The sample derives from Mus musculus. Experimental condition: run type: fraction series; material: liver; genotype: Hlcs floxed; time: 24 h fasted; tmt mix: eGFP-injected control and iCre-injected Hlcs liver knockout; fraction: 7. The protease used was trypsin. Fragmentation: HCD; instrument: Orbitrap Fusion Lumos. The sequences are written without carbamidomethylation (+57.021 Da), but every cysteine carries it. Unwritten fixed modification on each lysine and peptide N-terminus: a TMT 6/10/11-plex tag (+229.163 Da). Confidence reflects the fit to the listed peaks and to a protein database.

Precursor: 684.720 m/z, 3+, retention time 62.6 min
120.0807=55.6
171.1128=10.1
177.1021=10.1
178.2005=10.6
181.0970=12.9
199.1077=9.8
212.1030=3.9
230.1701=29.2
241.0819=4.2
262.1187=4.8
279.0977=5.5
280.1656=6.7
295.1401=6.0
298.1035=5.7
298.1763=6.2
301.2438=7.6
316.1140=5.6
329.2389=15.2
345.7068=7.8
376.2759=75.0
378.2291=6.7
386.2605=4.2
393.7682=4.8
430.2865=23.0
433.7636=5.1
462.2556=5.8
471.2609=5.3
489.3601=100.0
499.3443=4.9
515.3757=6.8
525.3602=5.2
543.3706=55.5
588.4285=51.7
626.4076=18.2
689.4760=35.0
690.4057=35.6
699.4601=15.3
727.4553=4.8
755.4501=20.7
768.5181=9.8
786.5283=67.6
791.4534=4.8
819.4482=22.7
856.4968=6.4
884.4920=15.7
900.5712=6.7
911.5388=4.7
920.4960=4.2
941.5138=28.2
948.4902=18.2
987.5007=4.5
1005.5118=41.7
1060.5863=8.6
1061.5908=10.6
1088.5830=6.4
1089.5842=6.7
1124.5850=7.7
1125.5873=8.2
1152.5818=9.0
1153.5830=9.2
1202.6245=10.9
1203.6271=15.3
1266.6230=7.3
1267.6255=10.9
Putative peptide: VTLM(+15.99)EEGFNPTVIK
Confidence: confident, 99%
Other contenders: -
Mods: oxidation on M4
Calculated mass: 2051.1379 Da
Intensity explained: 88%
Backbone bonds with an ion: 13 of 13
Precursor neutral mass: 2051.138 Da
Stretches of unproven order: none
Assignments: immonium F (120.0807), int PT-CO (171.1128), int PT-H2O (181.0970), int PT (199.1077), int NP (212.1030), whole tag (230.1701), int FN (262.1187), int PTV-H2O (280.1656), int EEG-H2O (298.1035), int PTV (298.1763), a1 (301.2438), int EEG (316.1140), b1 (329.2389), y1 (376.2759), y5^2 (393.7682), b2 (430.2865), y2 (489.3601), a3 (515.3757), b3-H2O (525.3602), b3 (543.3706), y3 (588.4285), b4-CH4SO (626.4076), y4 (689.4760), b4 (690.4057), b5-CH4SO (755.4501), y5-H2O (768.5181), y5 (786.5283), a5 (791.4534), b5 (819.4482), b6-CH4SO (884.4920), y6 (900.5712), a6 (920.4960), b7-CH4SO (941.5138), b6 (948.4902), b7-H2O (987.5007), b7 (1005.5118), b8-CH4SO (1088.5830), b8-CH4SO M+1 (1089.5842), a8 (1124.5850), a8 M+1 (1125.5873), b8 (1152.5818), b8 M+1 (1153.5830), b9-CH4SO (1202.6245), b9-CH4SO M+1 (1203.6271), b9 (1266.6230), b9 M+1 (1267.6255)